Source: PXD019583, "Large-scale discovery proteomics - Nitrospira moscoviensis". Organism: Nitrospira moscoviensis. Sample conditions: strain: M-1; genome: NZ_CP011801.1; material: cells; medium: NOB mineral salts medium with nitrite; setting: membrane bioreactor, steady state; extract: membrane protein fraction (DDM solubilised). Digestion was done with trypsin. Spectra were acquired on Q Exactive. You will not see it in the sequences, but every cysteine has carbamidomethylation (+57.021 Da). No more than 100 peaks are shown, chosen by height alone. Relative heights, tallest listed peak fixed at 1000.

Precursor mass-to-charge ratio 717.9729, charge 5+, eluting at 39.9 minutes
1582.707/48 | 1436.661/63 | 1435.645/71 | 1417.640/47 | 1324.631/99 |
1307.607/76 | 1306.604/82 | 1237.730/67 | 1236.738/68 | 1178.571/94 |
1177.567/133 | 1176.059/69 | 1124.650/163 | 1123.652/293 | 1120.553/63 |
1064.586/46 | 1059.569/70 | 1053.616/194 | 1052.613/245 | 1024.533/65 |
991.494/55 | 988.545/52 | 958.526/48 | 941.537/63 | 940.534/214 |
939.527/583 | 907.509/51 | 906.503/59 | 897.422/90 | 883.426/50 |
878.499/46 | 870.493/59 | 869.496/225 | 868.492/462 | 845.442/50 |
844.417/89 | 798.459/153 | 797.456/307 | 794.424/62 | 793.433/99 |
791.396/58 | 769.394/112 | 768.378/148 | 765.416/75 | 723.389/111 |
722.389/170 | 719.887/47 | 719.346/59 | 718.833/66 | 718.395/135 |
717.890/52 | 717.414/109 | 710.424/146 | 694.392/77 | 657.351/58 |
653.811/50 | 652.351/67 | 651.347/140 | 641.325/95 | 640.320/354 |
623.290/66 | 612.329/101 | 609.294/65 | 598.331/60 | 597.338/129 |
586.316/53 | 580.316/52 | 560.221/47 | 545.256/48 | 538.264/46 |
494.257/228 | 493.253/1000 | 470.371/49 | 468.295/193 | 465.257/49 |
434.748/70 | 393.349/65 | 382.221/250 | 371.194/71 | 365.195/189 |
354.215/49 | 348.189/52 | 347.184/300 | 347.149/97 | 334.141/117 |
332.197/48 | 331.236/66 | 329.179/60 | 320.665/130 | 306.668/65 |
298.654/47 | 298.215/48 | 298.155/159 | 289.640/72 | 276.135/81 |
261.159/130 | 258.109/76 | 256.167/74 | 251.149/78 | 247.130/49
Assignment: HVQQFQEEGYLRWDSLGEFLALAASLEHLAK, 0.99
Modified residues: none | Monoisotopic mass: 3584.8052 Da | Mass error: +6.4 ppm | Backbone bonds with an ion: 15 of 30 | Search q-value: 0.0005 | Protein: Isocitrate dehydrogenase [NADP] (idh, A0A0K2G8E9) | Location: 590-620 | Organism: Nitrospira moscoviensis | Neutral mass: 3584.828 Da
Explained peaks:
* 247.130 = b4²⁺
* 251.149 = internal-HL
* 256.167 = internal-ALA
* 258.109 = internal-QE
* 261.159 = internal-FL
* 276.135 = internal-QF
* 298.215 = internal-LAL
* 320.665 = b5²⁺
* 331.236 = y3
* 332.197 = internal-FLA
* 334.141 = internal-GEF
* 347.184 = b3-H2O
* 348.189 = b3-H2O+i
* 365.195 = b3
* 434.748 = y8²⁺
* 465.257 = a4
* 468.295 = y4
* 493.253 = b4
* 494.257 = b4+i
* 580.316 = y5-NH3
* 597.338 = y5
* 612.329 = a5
* 623.290 = b5-NH3
* 640.320 = b5
* 641.325 = b5+i
* 710.424 = y6
* 768.378 = b6
* 797.456 = y7
* 798.459 = y7+i
* 868.492 = y8
* 869.496 = y8+i
* 870.493 = y8+2i
* 897.422 = b7
* 939.527 = y9
* 940.534 = y9+i
* 941.537 = y9+2i
* 1052.613 = y10
* 1053.616 = y10+i
* 1123.652 = y11
* 1124.650 = y11+i
* 1236.738 = y12
* 1237.730 = y12+i